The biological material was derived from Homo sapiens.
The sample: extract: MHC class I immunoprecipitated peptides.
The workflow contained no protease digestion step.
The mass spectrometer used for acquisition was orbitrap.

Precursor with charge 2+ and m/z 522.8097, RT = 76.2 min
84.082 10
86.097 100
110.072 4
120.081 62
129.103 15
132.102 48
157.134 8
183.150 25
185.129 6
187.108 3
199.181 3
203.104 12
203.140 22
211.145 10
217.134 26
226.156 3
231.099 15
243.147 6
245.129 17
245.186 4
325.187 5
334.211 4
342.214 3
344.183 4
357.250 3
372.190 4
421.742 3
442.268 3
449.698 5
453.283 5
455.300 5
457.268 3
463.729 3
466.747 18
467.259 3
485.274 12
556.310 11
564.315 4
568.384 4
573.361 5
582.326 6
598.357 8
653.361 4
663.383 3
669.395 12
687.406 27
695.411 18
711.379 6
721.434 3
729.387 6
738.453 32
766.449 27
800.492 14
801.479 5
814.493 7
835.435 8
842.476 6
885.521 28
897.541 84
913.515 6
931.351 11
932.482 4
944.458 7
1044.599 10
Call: FPINKELAL
P(correct): 0.99
Alternatives: none close
PTMs: none | Precursor mass error: +3.2 ppm | Intensity explained: 68% | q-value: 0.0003 | Organism: Homo sapiens | Observed mass: 1043.605 Da
Fragment assignments: 86.10 is imm L/I; 897.54 is y8+; 120.08 is imm F; 132.10 is y1+; 885.52 is a8+; 687.41 is y6+; 217.13 is a2+; 183.15 is PI-CO internal; 203.14 is y2+; 695.41 is PINKEL internal; 245.13 is b2+; 800.49 is y7+; 669.40 is y6-H2O+; 485.27 is INKE internal; 84.08 is imm K-NH3; 211.15 is PI internal; 185.13 is y2-H2O+; 582.33 is PINKE internal; 913.52 is b8+; 729.39 is b6+; 842.48 is b7+; 711.38 is b6-H2O+; 243.15 is NK internal; 573.36 is y5+; 325.19 is PIN internal; 453.28 is PINK internal; 372.19 is NKE internal; 421.74 is b7++; 442.27 is KELA internal